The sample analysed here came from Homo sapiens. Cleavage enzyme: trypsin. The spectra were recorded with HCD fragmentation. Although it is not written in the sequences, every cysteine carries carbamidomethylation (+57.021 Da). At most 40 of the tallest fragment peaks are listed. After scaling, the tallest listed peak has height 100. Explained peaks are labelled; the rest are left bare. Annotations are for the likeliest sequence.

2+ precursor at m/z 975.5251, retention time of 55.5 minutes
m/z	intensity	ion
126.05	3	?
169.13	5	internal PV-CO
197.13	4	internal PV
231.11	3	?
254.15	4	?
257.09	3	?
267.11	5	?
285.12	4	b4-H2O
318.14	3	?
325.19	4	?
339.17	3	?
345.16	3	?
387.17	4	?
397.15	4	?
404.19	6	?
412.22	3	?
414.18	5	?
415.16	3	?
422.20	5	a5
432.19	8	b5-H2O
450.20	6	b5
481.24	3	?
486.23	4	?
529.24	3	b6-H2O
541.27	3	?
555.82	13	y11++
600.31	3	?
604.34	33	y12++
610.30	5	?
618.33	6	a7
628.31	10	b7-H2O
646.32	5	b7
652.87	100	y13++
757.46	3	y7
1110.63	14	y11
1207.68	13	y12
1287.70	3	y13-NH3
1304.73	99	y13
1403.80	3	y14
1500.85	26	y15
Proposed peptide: GASSFPVPPPGAQGVAELLR
ID confidence: very likely
Mods: none
Theoretical neutral mass: 1949.0371 Da
Matched intensity: 83%
Protein: Malonyl-CoA-acyl carrier protein transacylase, mitochondrial (MCAT, Q8IVS2)
Organism: Homo sapiens